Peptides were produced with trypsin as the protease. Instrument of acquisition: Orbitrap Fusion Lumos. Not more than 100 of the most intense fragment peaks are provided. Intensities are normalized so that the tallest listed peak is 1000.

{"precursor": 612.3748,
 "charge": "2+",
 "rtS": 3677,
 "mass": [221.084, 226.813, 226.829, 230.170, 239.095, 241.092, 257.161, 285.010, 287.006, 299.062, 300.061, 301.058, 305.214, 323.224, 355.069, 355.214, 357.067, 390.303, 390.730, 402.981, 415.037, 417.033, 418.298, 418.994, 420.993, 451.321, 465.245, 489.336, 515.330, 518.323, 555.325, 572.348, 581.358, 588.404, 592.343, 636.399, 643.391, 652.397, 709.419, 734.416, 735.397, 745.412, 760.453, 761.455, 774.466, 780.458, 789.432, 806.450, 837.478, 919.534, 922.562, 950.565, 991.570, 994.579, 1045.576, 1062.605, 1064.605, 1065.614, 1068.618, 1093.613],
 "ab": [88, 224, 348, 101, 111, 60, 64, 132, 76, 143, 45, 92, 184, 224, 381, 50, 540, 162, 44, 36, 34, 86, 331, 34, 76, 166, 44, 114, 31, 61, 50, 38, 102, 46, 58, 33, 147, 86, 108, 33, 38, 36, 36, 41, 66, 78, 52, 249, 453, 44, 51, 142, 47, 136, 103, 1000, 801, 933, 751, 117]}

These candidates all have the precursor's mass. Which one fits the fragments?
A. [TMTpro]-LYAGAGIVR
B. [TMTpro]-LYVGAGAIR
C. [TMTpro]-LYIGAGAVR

Result: A, [TMTpro]-LYAGAGIVR. The number of matched b and y ions is 11 for A, 4 for B and 5 for C.

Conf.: 99%
Fragment matches:
y2-NH3	257.16
whole tag	305.21
a1	390.30
b1	418.30
y5	515.33
y6-NH3	555.33
y6	572.35
b2	581.36
y7	643.39
b3	652.40
b4	709.42
b5	780.46
y8-NH3	789.43
y8	806.45
b6	837.48
a7	922.56
b7	950.57